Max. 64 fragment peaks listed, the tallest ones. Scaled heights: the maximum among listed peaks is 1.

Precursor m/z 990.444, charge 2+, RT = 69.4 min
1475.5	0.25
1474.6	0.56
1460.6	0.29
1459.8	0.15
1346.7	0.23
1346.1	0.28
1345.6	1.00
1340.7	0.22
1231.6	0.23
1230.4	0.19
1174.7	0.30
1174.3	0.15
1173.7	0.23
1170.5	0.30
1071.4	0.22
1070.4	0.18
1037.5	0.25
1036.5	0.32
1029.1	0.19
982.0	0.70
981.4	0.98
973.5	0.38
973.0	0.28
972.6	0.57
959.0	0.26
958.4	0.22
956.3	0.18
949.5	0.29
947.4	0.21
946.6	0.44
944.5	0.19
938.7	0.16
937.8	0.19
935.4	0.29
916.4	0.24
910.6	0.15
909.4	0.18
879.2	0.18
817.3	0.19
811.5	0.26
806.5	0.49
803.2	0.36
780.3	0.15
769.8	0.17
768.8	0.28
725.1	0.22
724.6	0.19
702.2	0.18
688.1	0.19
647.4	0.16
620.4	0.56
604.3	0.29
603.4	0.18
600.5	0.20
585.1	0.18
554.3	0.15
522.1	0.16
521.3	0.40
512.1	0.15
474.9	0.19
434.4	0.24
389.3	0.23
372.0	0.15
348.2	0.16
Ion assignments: y3 (434.4) | y4 (521.3) | y4+i (522.1) | y5-NH3 (603.4) | y5 (620.4) | y6 (806.5) | y7 (935.4) | b8 (944.5) | precursor-H2O(2+) (981.4) | y8 (1036.5) | y8+i (1037.5) | y9 (1173.7) | b10 (1174.7) | y10 (1230.4) | y11 (1345.6) | b12 (1459.8) | y12 (1474.6) | y12+i (1475.5)
Top hit: YTIQEDGHTEWVSC[Carbamidomethyl]VR (near certain, 99%)
Intensity explained: 38%; Bonds covered: 10 of 15; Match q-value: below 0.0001; Neutral mass: 1978.873 Da; Residues whose order the peaks leave open: Y1-Q4, C14-R16

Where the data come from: Sampled organism(s): Prymnesium parvum. Sample details: strain: 12B1; material: lyophilized cell pellet; extract: tryptic peptides (urea/SDS lysate). Proteins were digested with trypsin. Peptides were fragmented with CID and the spectra were recorded on Orbitrap Fusion. Fragment m/z values are accurate only to about 0.5.